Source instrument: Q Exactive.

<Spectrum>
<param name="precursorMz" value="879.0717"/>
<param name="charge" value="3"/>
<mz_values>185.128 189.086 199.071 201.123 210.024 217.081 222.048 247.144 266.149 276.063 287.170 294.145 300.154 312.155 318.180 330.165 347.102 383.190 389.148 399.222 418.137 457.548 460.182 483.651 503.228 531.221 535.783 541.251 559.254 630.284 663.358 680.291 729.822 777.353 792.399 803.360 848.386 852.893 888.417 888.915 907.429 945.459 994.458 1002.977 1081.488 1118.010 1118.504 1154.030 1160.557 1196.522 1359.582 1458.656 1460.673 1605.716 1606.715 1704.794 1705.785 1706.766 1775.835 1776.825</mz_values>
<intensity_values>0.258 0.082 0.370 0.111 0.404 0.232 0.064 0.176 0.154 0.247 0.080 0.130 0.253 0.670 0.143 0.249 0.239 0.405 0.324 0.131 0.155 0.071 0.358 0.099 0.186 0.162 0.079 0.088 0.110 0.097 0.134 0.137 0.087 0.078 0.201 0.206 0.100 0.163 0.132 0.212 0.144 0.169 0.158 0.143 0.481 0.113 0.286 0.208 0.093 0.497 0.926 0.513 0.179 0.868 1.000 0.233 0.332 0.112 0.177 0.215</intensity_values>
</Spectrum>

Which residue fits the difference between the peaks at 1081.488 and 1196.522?
The match is aspartate (D): gap 115.034, residue mass 115.027.

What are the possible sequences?
ESLAAC[Carbamidomethyl]DIAVFVYDSSDESSWKR
Estimated probability: 99%

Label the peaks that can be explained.
| m/z | ion |
|---|---|
| 663.358 | y(5) |
| 792.399 | y(6) |
| 907.429 | y(7) |
| 994.458 | y(8) |
| 1081.488 | y(9) |
| 541.251 | y(9)++ |
| 1196.522 | y(10) |
| 1359.582 | y(11) |
| 680.291 | y(11)++ |
| 1458.656 | y(12) |
| 729.822 | y(12)++ |
| 1605.716 | y(13) |
| 803.360 | y(13)++ |
| 1704.794 | y(14) |
| 852.893 | y(14)++ |
| 1775.835 | y(15) |
| 888.417 | y(15)++ |
| 1118.010 | y(19)++ |
| 217.081 | b(2) |
| 330.165 | b(3) |
| 199.071 | b(2)-H2O |
| 312.155 | b(3)-H2O |
| 383.190 | b(4)-H2O |
| 189.086 | a(2) |
| 185.128 | int. LA |
| 201.123 | int. SL |
| 247.144 | int. VF |
| 276.063 | int. C[Carbamidomethyl]D |
| 300.154 | int. DIA |
| 318.180 | int. AVF |
| 347.102 | int. AC[Carbamidomethyl]D |
| 389.148 | int. C[Carbamidomethyl]DI |
| 399.222 | int. DIAV |
| 418.137 | int. AAC[Carbamidomethyl]D |
| 460.182 | int. AC[Carbamidomethyl]DI |
| 888.915 | y(15)++ M+1 |
| 1118.504 | y(19)++ M+1 |
| 1606.715 | y(13) M+1 |
| 1705.785 | y(14) M+1 |
| 1706.766 | y(14) M+2 |
| 1776.825 | y(15) M+1 |